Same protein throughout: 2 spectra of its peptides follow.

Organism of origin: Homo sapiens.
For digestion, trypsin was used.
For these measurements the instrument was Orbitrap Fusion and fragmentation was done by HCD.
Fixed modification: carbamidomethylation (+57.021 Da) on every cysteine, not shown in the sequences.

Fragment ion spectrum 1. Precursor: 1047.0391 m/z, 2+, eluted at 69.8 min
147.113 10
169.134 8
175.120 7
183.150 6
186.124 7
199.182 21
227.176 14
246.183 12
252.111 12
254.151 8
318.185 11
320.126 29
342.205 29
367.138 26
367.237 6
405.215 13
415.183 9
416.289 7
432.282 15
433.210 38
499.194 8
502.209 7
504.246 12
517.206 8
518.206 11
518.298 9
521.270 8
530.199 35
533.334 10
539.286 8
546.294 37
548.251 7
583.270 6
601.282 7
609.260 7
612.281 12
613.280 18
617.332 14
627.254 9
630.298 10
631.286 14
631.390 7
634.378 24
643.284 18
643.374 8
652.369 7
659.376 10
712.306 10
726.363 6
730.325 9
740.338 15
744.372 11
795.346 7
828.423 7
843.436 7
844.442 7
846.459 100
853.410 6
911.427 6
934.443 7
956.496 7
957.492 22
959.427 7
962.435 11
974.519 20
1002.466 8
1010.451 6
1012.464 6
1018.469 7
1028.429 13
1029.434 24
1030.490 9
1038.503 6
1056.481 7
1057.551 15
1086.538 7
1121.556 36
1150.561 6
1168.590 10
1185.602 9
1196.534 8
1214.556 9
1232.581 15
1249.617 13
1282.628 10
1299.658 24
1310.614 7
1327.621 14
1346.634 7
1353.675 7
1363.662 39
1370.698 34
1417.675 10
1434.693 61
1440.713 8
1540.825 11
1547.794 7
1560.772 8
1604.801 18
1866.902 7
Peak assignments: 147.113 -> y1, 246.183 -> y2, 432.282 -> y4, 533.334 -> y5, 634.378 -> y6, 846.459 -> y8, 974.519 -> y9, 1121.556 -> y10, 1249.617 -> y11, 1363.662 -> y12, 1434.693 -> y13, 1547.794 -> y14, 1604.801 -> y15, 1866.902 -> y17, 227.176 -> b2, 342.205 -> b3, 546.294 -> b5, 659.376 -> b6, 956.496 -> y9-H2O, 957.492 -> y9-NH3, 1057.551 -> y10-CH4SO, 1232.581 -> y11-NH3, 1299.658 -> y12-CH4SO, 1346.634 -> y12-NH3, 1370.698 -> y13-CH4SO, 1417.675 -> y13-NH3, 1327.621 -> b12-NH3, 199.182 -> a2, 518.298 -> a5, 318.185 -> FGI internal, 320.126 -> DFG internal, 415.183 -> PDTT internal, 433.210 -> IDFG internal, 518.206 -> NQM(ox)Q internal, 601.282 -> PDTTSV internal
ID: LIDFGIANQM(ox)QPDTTSVVK - very strong

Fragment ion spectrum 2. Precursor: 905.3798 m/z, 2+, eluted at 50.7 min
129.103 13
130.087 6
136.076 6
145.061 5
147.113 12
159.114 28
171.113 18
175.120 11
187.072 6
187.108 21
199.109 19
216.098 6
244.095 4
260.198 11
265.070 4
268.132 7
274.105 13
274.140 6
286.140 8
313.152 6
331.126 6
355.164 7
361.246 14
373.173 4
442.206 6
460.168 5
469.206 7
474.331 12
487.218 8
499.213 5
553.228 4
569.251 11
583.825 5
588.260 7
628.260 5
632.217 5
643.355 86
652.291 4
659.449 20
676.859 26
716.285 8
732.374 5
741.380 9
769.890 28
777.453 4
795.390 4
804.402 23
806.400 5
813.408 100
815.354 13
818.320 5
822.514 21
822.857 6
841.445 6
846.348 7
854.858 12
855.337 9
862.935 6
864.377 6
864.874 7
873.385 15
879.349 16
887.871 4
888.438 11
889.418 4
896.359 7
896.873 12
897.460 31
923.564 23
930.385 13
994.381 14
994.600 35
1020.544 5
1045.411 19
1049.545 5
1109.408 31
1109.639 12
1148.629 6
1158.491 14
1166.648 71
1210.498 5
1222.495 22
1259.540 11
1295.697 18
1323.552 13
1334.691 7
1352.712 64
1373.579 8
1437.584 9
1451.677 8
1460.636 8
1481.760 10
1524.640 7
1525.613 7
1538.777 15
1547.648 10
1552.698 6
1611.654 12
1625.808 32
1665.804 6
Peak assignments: 175.120 -> y1, 569.251 -> y4, 716.285 -> y5, 879.349 -> y6, 994.381 -> y7, 1109.408 -> y8, 1222.495 -> y9, 1323.552 -> y10, 1437.584 -> y11, 1611.654 -> y13, 854.858 -> y14++, 199.109 -> b2, 286.140 -> b3, 373.173 -> b4, 487.218 -> b5, 588.260 -> b6, 652.291 -> y5-CH4SO, 815.354 -> y6-CH4SO, 930.385 -> y7-CH4SO, 1045.411 -> y8-CH4SO, 1158.491 -> y9-CH4SO, 1259.540 -> y10-CH4SO, 1373.579 -> y11-CH4SO, 1547.648 -> y13-CH4SO, 822.857 -> y14-CH4SO++, 846.348 -> y14-NH3++, 268.132 -> b3-H2O, 355.164 -> b4-H2O, 469.206 -> b5-H2O, 171.113 -> a2, 873.385 -> p-CH4SO++, 896.359 -> p-H2O++, 896.873 -> p-NH3++, 136.076 -> imm(Y)
ID: TPSSNTLDDYM(ox)SCFR - very strong

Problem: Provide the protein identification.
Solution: Dual specificity protein kinase TTK (TTK, P33981).

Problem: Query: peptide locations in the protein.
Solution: TPSSNTLDDYMSCFR (453-467), LIDFGIANQMQPDTTSVVK (662-680).

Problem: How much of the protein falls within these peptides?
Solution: 34 of 857 residues covered (4%).